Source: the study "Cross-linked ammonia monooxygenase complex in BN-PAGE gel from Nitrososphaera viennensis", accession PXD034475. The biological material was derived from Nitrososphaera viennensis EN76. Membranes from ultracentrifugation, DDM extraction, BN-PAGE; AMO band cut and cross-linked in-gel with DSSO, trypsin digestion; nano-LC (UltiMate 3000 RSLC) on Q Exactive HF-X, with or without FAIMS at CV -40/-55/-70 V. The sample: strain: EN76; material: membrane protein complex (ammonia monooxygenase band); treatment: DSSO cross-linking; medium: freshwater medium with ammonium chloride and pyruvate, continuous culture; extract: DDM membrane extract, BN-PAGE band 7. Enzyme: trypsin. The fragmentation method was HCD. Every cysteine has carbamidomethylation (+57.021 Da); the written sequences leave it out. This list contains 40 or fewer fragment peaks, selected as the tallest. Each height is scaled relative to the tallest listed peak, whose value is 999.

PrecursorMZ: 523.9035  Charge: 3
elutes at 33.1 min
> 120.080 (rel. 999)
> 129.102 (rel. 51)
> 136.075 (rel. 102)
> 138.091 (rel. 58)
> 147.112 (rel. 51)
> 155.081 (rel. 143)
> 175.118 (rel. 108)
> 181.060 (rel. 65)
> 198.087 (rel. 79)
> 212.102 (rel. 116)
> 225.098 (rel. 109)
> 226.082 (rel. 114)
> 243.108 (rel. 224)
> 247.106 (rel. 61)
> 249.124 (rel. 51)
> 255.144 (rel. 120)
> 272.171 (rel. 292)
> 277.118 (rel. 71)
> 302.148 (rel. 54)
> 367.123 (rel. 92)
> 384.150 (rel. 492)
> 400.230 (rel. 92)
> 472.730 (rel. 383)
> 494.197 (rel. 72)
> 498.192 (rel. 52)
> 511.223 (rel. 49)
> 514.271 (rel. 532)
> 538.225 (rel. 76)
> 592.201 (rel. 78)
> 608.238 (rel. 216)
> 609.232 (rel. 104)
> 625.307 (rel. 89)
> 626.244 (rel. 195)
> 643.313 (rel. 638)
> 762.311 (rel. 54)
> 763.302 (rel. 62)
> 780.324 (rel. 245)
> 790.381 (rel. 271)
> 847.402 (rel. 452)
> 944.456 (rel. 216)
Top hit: QNPNGDPGFENQPR
Assignment confidence: almost certain, 99%
Close rivals: none
Molecular formula: C65H96N22O24 | Monoisotopic mass: 1568.6968 Da | Intensity explained: 87% | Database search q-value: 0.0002 | From protein: Putative CPISPR-associated protein Cas7 (cas7-1, A0A060HS64) | Position in protein: 17-30 | Protein's organism: Nitrososphaera viennensis | Order not shown by the fragments: Q1-N2, P3-G5
Matched peaks:
- 120.080: F immonium
- 155.081: int PG
- 175.118: y1
- 212.102: int NP
- 225.098: b2-18
- 226.082: b2-17
- 243.108: b2
- 249.124: y4-17^2
- 255.144: y2-17
- 272.171: y2
- 277.118: int FE
- 302.148: int PGF
- 384.150: int PNGD
- 400.230: y3
- 472.730: y8^2
- 494.197: b5-17
- 511.223: b5
- 514.271: y4
- 538.225: int PNGDPG
- 608.238: b6-18
- 625.307: y5-18
- 643.313: y5
- 762.311: b8-18
- 763.302: b8-17
- 780.324: b8
- 790.381: y6
- 847.402: y7
- 944.456: y8